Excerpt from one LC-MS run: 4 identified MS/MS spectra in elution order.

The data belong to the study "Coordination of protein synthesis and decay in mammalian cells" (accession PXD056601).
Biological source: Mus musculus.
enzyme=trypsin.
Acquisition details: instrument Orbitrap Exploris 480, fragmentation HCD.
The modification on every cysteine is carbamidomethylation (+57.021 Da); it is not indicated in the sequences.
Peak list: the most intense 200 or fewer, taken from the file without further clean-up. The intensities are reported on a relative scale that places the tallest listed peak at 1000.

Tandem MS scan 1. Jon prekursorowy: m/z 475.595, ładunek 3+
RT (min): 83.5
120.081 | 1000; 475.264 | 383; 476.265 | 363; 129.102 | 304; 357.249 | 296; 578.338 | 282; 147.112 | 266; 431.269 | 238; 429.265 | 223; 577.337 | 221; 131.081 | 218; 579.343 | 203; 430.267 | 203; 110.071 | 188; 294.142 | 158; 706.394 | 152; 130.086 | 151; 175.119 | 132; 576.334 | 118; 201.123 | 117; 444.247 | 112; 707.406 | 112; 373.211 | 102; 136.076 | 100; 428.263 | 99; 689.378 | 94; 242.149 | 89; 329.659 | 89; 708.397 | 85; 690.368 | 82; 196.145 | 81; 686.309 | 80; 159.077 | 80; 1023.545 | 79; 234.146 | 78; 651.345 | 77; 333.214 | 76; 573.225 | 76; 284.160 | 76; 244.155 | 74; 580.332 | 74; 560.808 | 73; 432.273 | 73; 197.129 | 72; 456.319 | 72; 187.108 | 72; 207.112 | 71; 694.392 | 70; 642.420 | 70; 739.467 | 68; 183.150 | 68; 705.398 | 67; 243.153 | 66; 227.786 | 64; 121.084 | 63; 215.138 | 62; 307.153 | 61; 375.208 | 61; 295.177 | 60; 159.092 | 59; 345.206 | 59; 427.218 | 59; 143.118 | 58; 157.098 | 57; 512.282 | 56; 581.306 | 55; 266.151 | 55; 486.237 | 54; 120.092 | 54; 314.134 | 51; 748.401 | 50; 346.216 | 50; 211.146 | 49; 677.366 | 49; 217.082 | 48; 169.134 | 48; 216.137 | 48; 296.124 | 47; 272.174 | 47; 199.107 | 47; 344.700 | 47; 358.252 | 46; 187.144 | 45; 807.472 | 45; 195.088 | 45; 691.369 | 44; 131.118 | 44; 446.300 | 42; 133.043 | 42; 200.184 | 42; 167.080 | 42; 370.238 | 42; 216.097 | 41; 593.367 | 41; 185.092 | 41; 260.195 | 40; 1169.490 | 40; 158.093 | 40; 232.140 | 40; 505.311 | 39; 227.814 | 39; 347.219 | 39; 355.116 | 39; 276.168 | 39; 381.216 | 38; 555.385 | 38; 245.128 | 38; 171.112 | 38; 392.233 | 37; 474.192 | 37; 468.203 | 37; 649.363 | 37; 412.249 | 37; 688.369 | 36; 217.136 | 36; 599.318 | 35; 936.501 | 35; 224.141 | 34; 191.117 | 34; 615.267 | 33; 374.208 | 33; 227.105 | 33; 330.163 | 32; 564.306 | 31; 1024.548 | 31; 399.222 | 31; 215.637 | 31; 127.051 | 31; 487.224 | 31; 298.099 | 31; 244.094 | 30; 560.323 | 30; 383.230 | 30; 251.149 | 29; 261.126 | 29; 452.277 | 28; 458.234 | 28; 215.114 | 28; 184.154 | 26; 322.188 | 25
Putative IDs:
1) LGHCFAPSVVPLK (99%)
Mods: only the fixed ones | Protein match: IQ motif containing GTPase activating protein 3 (Iqgap3, F8VQ29) | Observed mass: 1423.763 Da
What each peak is: 110.071 [imm. H]; 120.081 [imm. F]; 121.084 [imm. F 13C]; 129.102 [y(1)-H2O]; 130.086 [y(1)-NH3]; 133.043 [imm. C(cam)]; 143.118 [a(2)]; 147.112 [y(1)]; 171.112 [b(2)]; 260.195 [y(2)]; 266.151 [PSV-H2O internal]; 284.160 [PSV internal]; 355.116 [GHC internal]; 357.249 [y(3)]; 358.252 [y(3) 13C]; 370.238 [y(7)++]; 383.230 [PSVV internal]; 456.319 [y(4)]; 468.203 [b(4)]; 555.385 [y(5)]; 593.367 [PSVVPL internal]; 615.267 [b(5)]; 642.420 [y(6)]; 686.309 [b(6)]; 739.467 [y(7)]

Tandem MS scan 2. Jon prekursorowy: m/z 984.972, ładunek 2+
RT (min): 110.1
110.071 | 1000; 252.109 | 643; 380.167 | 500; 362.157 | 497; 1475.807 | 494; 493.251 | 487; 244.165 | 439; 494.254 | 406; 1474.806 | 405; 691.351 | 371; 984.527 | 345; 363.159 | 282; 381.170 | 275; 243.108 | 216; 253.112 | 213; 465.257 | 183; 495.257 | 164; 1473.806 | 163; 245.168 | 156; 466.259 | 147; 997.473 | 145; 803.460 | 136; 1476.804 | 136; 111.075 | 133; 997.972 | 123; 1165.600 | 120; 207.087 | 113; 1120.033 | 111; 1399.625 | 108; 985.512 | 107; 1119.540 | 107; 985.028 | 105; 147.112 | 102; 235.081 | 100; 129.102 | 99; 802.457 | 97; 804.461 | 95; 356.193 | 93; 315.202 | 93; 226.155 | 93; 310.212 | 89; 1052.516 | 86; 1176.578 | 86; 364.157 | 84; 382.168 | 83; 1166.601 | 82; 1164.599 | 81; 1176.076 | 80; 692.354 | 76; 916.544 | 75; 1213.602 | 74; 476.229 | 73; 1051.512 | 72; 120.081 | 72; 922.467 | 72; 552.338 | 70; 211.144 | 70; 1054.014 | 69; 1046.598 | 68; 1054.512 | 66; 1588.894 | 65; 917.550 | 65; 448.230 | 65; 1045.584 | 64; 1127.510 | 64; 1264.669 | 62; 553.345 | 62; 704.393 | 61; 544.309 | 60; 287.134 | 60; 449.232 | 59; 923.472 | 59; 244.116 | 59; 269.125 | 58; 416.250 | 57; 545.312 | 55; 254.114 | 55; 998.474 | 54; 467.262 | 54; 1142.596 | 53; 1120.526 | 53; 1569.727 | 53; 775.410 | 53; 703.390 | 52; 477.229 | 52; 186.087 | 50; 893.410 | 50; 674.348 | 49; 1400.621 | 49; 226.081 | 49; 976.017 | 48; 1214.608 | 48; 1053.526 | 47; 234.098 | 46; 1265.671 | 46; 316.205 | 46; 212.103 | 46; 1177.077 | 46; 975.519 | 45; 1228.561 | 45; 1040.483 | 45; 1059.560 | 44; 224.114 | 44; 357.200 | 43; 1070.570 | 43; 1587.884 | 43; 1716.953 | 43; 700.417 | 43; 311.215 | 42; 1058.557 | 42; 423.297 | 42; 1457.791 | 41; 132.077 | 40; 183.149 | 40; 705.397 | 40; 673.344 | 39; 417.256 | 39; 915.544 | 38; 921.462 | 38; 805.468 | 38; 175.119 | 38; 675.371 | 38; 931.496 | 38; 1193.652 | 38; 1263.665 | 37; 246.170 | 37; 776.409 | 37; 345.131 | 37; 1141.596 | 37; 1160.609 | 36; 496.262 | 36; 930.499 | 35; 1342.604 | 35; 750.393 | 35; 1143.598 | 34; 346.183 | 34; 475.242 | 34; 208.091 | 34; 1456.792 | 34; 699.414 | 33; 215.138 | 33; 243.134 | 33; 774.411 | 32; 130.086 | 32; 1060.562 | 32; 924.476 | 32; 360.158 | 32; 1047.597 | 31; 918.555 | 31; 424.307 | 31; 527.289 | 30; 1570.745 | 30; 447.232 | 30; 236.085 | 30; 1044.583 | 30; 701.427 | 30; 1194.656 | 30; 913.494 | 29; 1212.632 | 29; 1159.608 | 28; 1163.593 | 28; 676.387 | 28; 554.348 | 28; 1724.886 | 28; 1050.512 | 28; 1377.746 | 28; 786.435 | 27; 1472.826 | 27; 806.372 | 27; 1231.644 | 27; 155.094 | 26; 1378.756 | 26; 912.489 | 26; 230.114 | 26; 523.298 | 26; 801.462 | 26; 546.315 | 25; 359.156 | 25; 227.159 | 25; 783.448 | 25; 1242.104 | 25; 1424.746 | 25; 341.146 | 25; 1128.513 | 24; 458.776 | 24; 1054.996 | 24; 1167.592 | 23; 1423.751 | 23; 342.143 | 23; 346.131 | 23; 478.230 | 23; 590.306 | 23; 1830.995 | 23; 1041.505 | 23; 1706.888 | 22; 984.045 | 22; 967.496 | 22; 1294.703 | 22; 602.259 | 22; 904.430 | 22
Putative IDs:
1) GQTLGLGNTSFSDPFTGGGR (90%)
Mods: none | Protein match: Phospholipase A-2-activating protein (Plaa, P27612) | Observed mass: 1967.929 Da
What each peak is: 120.081 [imm. F]; 175.119 [y(1)]; 186.087 [b(2)]; 269.125 [b(3)-H2O]; 287.134 [b(3)]; 346.183 [y(4)]; 447.232 [y(5)]; 673.344 [y(7)-H2O]; 691.351 [y(7)]; 692.354 [y(7) 13C]; 806.372 [y(8)]; 893.410 [y(9)]; 1040.483 [y(10)]; 1127.510 [y(11)]; 1128.513 [y(11) 13C]; 1228.561 [y(12)]; 1342.604 [y(13)]; 1399.625 [y(14)]; 1400.621 [y(14) 13C]; 1569.727 [y(16)]

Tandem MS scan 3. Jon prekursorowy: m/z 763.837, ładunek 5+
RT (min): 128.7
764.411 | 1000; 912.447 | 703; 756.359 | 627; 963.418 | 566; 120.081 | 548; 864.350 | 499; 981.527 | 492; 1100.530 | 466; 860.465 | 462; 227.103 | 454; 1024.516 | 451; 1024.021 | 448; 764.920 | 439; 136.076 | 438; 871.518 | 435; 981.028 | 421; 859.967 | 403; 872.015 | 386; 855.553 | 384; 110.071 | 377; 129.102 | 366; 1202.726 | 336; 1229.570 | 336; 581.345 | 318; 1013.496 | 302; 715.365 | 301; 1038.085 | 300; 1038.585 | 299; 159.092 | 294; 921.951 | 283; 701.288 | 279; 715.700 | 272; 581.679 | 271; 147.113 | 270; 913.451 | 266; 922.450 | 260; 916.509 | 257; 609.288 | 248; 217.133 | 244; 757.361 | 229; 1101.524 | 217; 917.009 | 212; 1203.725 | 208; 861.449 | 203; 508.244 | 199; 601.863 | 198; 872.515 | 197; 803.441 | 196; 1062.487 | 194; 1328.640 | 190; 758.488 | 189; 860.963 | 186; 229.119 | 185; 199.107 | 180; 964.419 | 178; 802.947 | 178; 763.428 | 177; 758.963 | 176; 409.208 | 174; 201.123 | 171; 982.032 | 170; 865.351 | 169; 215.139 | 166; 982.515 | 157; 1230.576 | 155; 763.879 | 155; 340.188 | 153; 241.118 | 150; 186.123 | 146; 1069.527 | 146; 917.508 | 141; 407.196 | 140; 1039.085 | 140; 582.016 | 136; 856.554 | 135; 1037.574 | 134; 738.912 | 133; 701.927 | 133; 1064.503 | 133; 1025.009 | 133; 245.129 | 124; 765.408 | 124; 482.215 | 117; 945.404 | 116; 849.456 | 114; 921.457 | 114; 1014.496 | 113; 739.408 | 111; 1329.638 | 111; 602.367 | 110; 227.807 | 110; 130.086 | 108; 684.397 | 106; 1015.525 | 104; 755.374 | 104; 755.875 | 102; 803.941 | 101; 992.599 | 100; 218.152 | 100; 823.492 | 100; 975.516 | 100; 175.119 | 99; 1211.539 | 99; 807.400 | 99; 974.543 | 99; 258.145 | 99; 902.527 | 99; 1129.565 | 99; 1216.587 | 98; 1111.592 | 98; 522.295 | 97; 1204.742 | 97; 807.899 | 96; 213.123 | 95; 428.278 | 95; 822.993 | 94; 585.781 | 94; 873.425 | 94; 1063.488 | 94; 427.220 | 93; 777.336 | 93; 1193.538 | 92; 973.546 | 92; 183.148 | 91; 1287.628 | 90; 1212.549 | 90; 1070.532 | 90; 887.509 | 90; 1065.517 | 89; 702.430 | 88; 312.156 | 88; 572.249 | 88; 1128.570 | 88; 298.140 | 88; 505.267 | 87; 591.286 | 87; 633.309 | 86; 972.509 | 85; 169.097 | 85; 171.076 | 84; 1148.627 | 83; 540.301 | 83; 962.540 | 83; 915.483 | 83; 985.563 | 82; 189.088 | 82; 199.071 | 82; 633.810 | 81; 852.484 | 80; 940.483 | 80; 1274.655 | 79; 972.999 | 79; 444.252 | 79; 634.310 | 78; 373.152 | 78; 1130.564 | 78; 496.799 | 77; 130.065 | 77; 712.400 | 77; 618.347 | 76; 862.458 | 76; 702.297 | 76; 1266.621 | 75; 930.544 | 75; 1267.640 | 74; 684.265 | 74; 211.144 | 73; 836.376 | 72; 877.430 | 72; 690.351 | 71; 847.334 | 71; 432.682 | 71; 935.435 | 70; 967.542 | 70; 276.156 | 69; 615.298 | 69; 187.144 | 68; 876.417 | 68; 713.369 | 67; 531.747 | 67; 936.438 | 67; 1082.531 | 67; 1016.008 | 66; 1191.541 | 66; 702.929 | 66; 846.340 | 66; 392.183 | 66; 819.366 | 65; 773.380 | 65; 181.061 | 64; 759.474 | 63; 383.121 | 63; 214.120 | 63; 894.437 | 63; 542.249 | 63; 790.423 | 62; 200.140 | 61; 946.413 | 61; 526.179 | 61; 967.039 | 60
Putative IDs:
1) KIAELEMGLLHLQQNIEIPEISLPIHPIITNVAK (90%)
Mods: none | Protein match: Cytoplasmic dynein 1 heavy chain 1 (Dync1h1, Q9JHU4) | Observed mass: 3814.149 Da
What each peak is: 110.071 [imm. H]; 129.102 [y(1)-H2O]; 130.086 [y(1)-NH3]; 147.113 [y(1)]; 200.140 [y(2)-H2O]; 201.123 [y(2)-NH3]; 213.123 [b(4)-NH3++]; 218.152 [y(2)]; 258.145 [y(5)-NH3++]; 340.188 [EIP internal]; 427.220 [PEIS internal]; 428.278 [y(8)++]; 496.799 [y(9)++]; 540.301 [PEISL internal]; 581.345 [y(16)+++]; 581.679 [y(16)+++ 13C]; 582.016 [y(16)+++ 13C2]; 601.863 [y(11)++]; 602.367 [y(11)++ 13C]; 618.347 [b(11)++]; 684.397 [b(6)]; 701.927 [y(13)++]; 702.430 [y(13)++ 13C]; 702.929 [y(13)++ 13C2]; 738.912 [b(13)++]; 739.408 [b(13)++ 13C]; 758.488 [y(7)]; 802.947 [b(14)++]; 803.441 [b(14)++ 13C]; 803.941 [b(14)++ 13C2]; 822.993 [y(15)++]; 823.492 [y(15)++ 13C]; 859.967 [b(15)++]; 860.465 [b(15)++ 13C]; 860.963 [b(15)++ 13C2]; 871.518 [y(16)++]; 872.015 [y(16)++ 13C]; 872.515 [y(16)++ 13C2]; 916.509 [b(16)++]; 917.009 [b(16)++ 13C]; 917.508 [b(16)++ 13C2]; 972.509 [b(17)-NH3++]; 981.028 [b(17)++]; 981.527 [b(17)++ 13C]; 982.032 [b(17)++ 13C2]; 992.599 [y(9)]; 1037.574 [b(18)++]; 1202.726 [y(11)]; 1203.725 [y(11) 13C]
Likely also present: WGEAGAEYVVESTGVFTTMEK [z=3] - 276.156 [y(2)]; 373.152 [b(3)]; 407.196 [y(3)]; 508.244 [y(4)]; 572.249 [b(6)]; 609.288 [y(5)]; 701.288 [b(7)]; 756.359 [y(6)]; 864.350 [b(8)]; 912.447 [y(8)]; 963.418 [b(9)]; 1013.496 [y(9)]; 1062.487 [b(10)]; 1100.530 [y(10)]; 1191.541 [b(11)]; 1229.570 [y(11)]; 1328.640 [y(12)]

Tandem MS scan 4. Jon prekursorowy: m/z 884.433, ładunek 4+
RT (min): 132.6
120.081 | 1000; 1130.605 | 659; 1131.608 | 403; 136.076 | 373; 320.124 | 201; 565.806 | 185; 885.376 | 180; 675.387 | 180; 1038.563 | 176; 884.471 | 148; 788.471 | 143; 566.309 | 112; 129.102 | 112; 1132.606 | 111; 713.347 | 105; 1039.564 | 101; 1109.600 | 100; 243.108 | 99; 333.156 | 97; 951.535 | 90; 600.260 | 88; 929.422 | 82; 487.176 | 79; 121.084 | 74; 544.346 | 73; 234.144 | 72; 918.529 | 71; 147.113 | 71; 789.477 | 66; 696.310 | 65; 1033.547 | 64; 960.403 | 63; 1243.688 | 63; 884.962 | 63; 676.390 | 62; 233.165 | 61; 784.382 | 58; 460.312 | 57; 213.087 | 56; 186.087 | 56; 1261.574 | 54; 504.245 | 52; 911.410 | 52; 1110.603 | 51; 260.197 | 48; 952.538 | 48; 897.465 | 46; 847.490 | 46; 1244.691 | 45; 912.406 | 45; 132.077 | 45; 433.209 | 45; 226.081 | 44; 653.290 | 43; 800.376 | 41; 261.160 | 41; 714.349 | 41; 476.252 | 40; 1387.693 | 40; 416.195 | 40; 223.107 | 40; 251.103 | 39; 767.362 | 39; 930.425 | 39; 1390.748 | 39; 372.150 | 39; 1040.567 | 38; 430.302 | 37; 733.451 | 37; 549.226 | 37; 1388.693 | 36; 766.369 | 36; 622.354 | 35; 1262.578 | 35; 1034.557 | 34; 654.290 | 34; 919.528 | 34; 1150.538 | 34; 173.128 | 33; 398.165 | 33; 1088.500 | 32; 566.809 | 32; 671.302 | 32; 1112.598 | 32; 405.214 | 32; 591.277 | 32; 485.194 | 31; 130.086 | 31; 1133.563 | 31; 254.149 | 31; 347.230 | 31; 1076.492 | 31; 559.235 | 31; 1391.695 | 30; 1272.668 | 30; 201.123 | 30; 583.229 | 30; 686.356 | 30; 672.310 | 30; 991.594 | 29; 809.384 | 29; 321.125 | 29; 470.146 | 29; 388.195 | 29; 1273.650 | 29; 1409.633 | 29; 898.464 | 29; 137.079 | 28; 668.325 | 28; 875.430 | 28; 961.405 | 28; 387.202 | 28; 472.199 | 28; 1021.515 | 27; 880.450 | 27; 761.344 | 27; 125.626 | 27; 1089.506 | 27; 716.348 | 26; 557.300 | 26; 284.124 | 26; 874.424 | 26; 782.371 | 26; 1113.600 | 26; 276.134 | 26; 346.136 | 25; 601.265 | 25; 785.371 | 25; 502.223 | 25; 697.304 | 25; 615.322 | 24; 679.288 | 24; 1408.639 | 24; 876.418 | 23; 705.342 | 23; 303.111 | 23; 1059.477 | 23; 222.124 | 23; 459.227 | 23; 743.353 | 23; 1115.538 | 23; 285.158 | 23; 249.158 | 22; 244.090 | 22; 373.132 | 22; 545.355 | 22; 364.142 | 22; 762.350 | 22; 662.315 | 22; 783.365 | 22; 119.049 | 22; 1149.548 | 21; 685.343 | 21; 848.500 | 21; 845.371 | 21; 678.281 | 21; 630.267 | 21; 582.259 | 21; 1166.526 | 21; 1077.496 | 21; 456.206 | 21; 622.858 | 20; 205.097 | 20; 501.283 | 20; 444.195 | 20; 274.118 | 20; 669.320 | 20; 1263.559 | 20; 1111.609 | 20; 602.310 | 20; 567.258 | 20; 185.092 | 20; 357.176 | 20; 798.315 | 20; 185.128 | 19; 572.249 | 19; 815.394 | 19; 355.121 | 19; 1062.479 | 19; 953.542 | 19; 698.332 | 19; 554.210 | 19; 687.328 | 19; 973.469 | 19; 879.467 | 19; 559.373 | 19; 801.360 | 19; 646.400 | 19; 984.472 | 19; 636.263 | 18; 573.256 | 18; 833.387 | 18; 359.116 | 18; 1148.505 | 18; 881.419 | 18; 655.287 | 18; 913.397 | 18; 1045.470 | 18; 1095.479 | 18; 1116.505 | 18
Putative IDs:
1) GDFLASLENDIKPAFGTNQEDYASYIMNGIIK (90%)
Mods: none | Protein match: Vesicle-fusing ATPase (Nsf, P46460) | Observed mass: 3533.703 Da
What each peak is: 120.081 [imm. F]; 121.084 [imm. F 13C]; 129.102 [y(1)-H2O]; 130.086 [y(1)-NH3]; 136.076 [imm. Y]; 137.079 [imm. Y 13C]; 147.113 [y(1)]; 173.128 [SL-CO internal]; 185.128 [LA internal]; 201.123 [SL internal]; 205.097 [FG internal]; 223.107 [SY-CO internal]; 233.165 [FL-CO internal]; 243.108 [NQ internal]; 251.103 [SY internal]; 260.197 [y(2)]; 261.160 [FL internal]; 276.134 [AFG internal]; 285.158 [NGI internal]; 303.111 [MNG internal]; 320.124 [b(3)]; 321.125 [b(3) 13C]; 357.176 [LEN internal]; 372.150 [NQE internal]; 373.132 [QED internal]; 405.214 [a(4)]; 416.195 [IMNG internal]; 430.302 [y(4)]; 433.209 [b(4)]; 476.252 [a(5)]; 487.176 [NQED internal]; 504.245 [b(5)]; 544.346 [y(5)]; 591.277 [b(6)]; 675.387 [y(6)]; 676.390 [y(6) 13C]; 685.343 [y(12)-H2O++]; 686.356 [b(7)-H2O]; 788.471 [y(7)]; 789.477 [y(7) 13C]; 815.394 [b(8)-H2O]; 951.535 [y(8)]; 952.538 [y(8) 13C]; 953.542 [y(8) 13C2]; 1038.563 [y(9)]; 1039.564 [y(9) 13C]; 1040.567 [y(9) 13C2]; 1062.479 [b(10)]; 1109.600 [y(10)]; 1110.603 [y(10) 13C]; 1111.609 [y(10) 13C2]; 1272.668 [y(11)]; 1387.693 [y(12)]; 1388.693 [y(12) 13C]